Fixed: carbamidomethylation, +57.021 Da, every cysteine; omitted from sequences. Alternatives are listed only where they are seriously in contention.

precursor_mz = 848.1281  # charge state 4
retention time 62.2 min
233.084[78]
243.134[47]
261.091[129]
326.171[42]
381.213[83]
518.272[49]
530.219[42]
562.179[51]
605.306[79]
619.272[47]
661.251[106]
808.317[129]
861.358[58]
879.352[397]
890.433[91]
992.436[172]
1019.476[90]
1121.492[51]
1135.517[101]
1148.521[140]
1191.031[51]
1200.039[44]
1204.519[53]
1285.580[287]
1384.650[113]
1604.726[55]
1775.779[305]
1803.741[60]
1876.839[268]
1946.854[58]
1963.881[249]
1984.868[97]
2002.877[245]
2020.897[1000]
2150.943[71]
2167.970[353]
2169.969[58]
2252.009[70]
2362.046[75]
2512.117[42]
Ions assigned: 243.134 internal IE; 261.091 b2; 381.213 y3; 518.272 y4; 562.179 b5; 605.306 y5; 661.251 b6; 808.317 b7; 879.352 b8; 890.433 y8; 992.436 b9; 1019.476 y9; 1121.492 b10; 1148.521 y10; 1191.031 y22-NH3 2+; 1204.519 b11-H2O; 1285.580 y11; 1384.650 y12; 1604.726 y14; 1775.779 y16; 1876.839 y17; 1946.854 y18-NH3; 1963.881 y18; 2002.877 y19-H2O; 2020.897 y19; 2150.943 y20-NH3; 2167.970 y20; 2252.009 y21-NH3
Plausible peptides: {"MEEGDVFAIETFGSTGNGYVHEEGEVSHYAK": 0.99}
Modifications: none; Molecular formula: C148H213N37O53S; Explained intensity: 87%; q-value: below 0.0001; Protein's organism: Sordaria macrospora

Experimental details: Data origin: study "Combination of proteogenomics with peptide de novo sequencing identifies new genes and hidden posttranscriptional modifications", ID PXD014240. The sample is from Sordaria macrospora. Sample details: strain: R19027 (wild type); genotype: wild type; genome: PRJNA391581; material: mycelium; time: 7 days; medium: BMM liquid medium; method: trypsin digestion, pH 8. Protease used: trypsin.